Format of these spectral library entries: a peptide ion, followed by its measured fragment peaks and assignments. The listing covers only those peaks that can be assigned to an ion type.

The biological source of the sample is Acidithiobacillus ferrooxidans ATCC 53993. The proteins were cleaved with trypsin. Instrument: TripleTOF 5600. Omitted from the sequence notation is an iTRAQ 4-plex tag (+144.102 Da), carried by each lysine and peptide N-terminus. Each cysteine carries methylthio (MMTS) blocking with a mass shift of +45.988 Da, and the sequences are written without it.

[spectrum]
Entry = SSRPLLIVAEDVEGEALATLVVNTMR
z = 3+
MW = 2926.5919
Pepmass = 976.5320
1004.546/100 "y9"
663.370/91 "b11^2+"
1117.627/73 "y10"
933.509/72 "y8"
1325.736/63 "b11"
1374.708/63 "y13"
911.565/56 "b7"
719.375/50 "y6"
870.454/48 "b15^2+"
1188.657/47 "y11"
1081.690/41 "b9"
798.480/38 "b6"
832.455/37 "y7"
620.313/37 "y5"
521.248/31 "y4"
1503.768/29 "y14"
1010.651/29 "b8"
777.430/27 "b13^2+"
905.985/27 "b16^2+"
407.197/24 "y3"
883.577/22 "a7"
456.290/22 "b7^2+"
1039.540/22 "b19-H2O^2+"
1210.726/22 "b10"
1317.697/21 "y12"
475.263/20 "b3"
1553.843/19 "b13"
175.118/19 "y1"
1169.644/17 "y22-H2O^2+"
504.221/16 "y4-NH3"
897.469/16 "b16-NH3^2+"
1739.901/15 "b15"
685.404/15 "b5"
1485.740/14 "y14-H2O"
Certainty: 0.99

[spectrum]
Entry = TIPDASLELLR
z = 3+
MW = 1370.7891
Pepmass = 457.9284
530.326/100 "y4"
571.323/83 "b4"
246.160/75 "b1"
359.245/67 "b2"
175.116/57 "y1"
438.279/48 "b3-H2O"
401.280/44 "y3"
288.207/24 "y2"
158.094/21 "y1-NH3"
330.169/13 "internal SLE"
642.361/13 "b5"
729.381/6 "b6"
971.533/3 "b8"
Certainty: 0.99

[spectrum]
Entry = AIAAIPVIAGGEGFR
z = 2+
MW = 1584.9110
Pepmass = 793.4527
1002.523/100 "y10"
471.303/51 "b4"
400.264/36 "b3"
1186.665/19 "y12"
1257.670/15 "y13"
1115.604/15 "y11"
329.234/14 "b2"
1370.769/13 "y14"
584.389/12 "b5"
984.541/11 "y10-H2O"
301.234/6 "a2"
443.305/6 "a4"
985.487/5 "y10-NH3"
693.321/5 "y7"
620.346/5 "y13-H2O^2+"
310.212/4 "internal IPV"
372.277/4 "a3"
806.401/4 "y8"
379.203/4 "y3"
556.388/3 "a5"
905.472/3 "y9"
197.126/3 "internal PV"
120.080/3 "immonium F"
Certainty: 0.99

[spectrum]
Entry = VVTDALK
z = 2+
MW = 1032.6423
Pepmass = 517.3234
291.217/100 "y1"
475.331/96 "y3"
790.473/95 "y6"
691.406/73 "y5"
404.301/45 "y2"
244.181/44 "b1"
559.317/40 "b4"
590.361/34 "y4"
216.185/30 "a1"
630.358/22 "b5"
343.249/19 "b2"
288.121/14 "internal TDA"
444.296/9 "b3"
387.189/8 "internal VTDA"
673.394/7 "y5-H2O"
316.150/7 "internal VTD"
426.280/7 "b3-H2O"
772.467/7 "y6-H2O"
315.251/6 "a2"
298.141/6 "internal VTD-H2O"
541.313/5 "b4-H2O"
743.433/5 "b6"
274.184/3 "y1-NH3"
612.347/2 "b5-H2O"
386.285/2 "y2-H2O"
457.325/1 "y3-H2O"
572.347/1 "y4-H2O"
Certainty: 0.99

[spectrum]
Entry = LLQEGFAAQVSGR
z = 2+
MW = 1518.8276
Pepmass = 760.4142
1262.633/100 "y12"
1519.833/89 "precursor"
892.455/71 "y9"
1021.507/60 "y10"
499.329/34 "b3"
258.197/32 "b1"
617.340/22 "y6"
688.366/20 "y7"
628.369/18 "b4"
1131.563/18 "y11-H2O"
230.202/17 "a1"
418.246/17 "y4"
371.276/16 "b2"
302.151/16 "y3-NH3"
835.452/15 "y8"
832.464/14 "b6"
401.218/12 "y4-NH3"
175.122/12 "y1"
1003.494/12 "y10-H2O"
804.469/10 "a6"
1244.641/9 "y12-H2O"
511.257/8 "y10^2+"
Certainty: 0.99